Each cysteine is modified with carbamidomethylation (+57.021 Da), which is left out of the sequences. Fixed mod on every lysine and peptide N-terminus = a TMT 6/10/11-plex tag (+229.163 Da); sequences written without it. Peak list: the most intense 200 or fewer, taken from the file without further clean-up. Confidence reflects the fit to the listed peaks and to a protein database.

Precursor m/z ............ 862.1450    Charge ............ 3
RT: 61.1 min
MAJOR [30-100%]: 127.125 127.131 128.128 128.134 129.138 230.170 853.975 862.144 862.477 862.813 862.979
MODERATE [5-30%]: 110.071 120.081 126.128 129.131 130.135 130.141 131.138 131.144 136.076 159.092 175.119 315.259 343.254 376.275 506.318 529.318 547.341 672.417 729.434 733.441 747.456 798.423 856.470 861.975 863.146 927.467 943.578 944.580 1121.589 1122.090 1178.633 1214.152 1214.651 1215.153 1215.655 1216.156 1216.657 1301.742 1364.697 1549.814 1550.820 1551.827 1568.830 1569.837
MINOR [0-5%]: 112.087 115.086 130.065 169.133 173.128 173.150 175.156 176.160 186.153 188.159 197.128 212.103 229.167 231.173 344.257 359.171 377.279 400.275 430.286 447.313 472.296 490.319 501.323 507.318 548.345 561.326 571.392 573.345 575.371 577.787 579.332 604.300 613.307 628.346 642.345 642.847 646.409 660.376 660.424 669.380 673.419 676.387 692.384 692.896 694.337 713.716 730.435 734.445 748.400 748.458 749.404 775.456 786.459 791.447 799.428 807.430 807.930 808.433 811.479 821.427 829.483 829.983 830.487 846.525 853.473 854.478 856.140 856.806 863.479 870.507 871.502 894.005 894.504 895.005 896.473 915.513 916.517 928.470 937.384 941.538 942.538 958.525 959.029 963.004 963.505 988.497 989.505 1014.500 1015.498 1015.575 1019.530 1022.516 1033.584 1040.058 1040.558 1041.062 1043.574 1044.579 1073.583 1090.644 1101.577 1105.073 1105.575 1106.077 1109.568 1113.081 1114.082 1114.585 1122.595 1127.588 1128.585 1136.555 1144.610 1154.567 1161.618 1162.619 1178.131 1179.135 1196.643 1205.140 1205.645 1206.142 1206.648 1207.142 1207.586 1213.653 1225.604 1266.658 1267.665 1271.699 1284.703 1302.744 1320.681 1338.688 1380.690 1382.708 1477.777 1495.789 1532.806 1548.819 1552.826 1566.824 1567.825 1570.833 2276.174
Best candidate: LYYEESLRPNFPVSIGNK (prob. 99%)
Modifications: only the fixed ones; Molecular formula: C114[13C]8H188N26[15N]2O33; Calculated mass: 2583.4103 Da; Bonds covered: 16 of 17; Stretches of unproven order: P9-N10
Ion assignments: {"862.48": "parent^3+i", "128.13": "reporter", "127.13": "reporter", "230.17": "intact tag", "862.81": "parent^3+2i", "862.14": "parent^3", "127.13": "reporter", "128.13": "reporter", "129.14": "reporter", "130.14": "reporter", "131.14": "reporter", "343.25": "b1", "129.13": "reporter", "131.14": "reporter", "126.13": "reporter", "130.14": "reporter", "315.26": "a1", "943.58": "y7", "376.28": "y1", "863.15": "parent^3+3i", "120.08": "immonium F", "1122.09": "y17^2+i", "547.34": "y3", "747.46": "y5", "136.08": "immonium Y", "1121.59": "y17^2", "506.32": "b2", "1301.74": "y10", "927.47": "b5", "798.42": "b4", "944.58": "y7+i", "856.47": "parent-NH3^3", "894.50": "y14^2+i", "1266.66": "b8-NH3", "1040.56": "y16^2+i", "1122.60": "y17^2+2i", "642.35": "b8^2", "1040.06": "y16^2", "660.42": "y4", "829.98": "y13^2+i", "829.48": "y13^2", "1105.58": "b17^2+i", "1014.50": "b6", "1302.74": "y10+i", "669.38": "b3", "894.01": "y14^2", "856.81": "parent-NH3^3+i", "1267.67": "b8-NH3+i", "963.51": "b14^2+i", "490.32": "y2", "231.17": "intact tag+i", "958.53": "y15^2", "1041.06": "y16^2+2i", "1128.59": "b7+i", "642.85": "b8^2+i", "507.32": "b2+i", "830.49": "y13^2+2i", "959.03": "y15^2+i", "1127.59": "b7", "548.35": "y3+i", "846.53": "y6", "1105.07": "b17^2", "344.26": "b1+i", "377.28": "y1+i", "472.30": "y7^2", "928.47": "b5+i", "748.46": "y5+i", "821.43": "b11^2", "856.14": "parent-H2O^3", "1113.08": "y17-NH3^2", "963.00": "b14^2", "1090.64": "y8", "895.01": "y14^2+2i", "1106.08": "b17^2+2i", "1109.57": "b7-H2O", "359.17": "PNF internal", "112.09": "immonium R-NH3", "799.43": "b4+i", "1015.50": "b6+i"}

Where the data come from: Organism: Mus musculus. Sample details: strain: C57BL/6N; sex: male and female mixed in TMT set. Proteins were subjected to digestion with trypsin. Spectra were acquired by HCD fragmentation; the instrument was Orbitrap Exploris 240.